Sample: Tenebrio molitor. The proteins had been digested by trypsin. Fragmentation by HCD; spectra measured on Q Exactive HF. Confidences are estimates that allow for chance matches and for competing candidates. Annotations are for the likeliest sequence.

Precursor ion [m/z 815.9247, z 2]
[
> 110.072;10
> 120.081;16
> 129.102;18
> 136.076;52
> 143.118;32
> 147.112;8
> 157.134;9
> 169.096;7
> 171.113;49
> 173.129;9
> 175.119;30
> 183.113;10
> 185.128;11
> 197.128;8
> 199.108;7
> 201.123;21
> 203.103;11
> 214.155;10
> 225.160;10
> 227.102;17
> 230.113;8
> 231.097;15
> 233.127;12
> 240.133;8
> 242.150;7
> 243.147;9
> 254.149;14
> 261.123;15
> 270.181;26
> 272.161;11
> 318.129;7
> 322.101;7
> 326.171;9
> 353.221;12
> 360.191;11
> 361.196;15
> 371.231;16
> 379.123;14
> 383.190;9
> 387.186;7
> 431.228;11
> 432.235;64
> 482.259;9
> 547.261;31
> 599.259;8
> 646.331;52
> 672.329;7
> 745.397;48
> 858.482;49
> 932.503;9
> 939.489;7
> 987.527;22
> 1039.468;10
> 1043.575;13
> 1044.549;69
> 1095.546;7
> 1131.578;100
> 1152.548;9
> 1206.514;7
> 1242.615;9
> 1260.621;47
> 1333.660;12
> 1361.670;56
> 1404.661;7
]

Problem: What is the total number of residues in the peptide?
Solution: Length: 15 residues.

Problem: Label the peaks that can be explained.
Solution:
175.119 → y(1)
361.196 → y(2)
432.235 → y(3)
547.261 → y(4)
646.331 → y(5)
745.397 → y(6)
858.482 → y(7)
987.527 → y(8)
1044.549 → y(9)
1131.578 → y(10)
1260.621 → y(11)
1361.670 → y(12)
171.113 → b(2)
270.181 → b(3)
371.231 → b(4)
1242.615 → y(11)-18
672.329 → y(12)-18(2+)
353.221 → b(4)-18
482.259 → b(5)-18
143.118 → a(2)
173.129 → internal-VT-28
183.113 → internal-VT-18
201.123 → internal-VT
203.103 → internal-TE-28
231.097 → internal-TE
318.129 → internal-TES
387.186 → internal-SGEL

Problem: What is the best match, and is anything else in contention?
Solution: GLVTESGELVVDAWR
Conf.: 99%

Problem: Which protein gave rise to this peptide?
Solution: Uncharacterized protein (GEV33_012749, A0A8J6H982), residues 301 to 315.

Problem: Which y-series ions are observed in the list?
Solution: y1, y2, y3, y4, y5, y6, y7, y8, y9, y10, y11 and y12.

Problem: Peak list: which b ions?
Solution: b2, b3 and b4.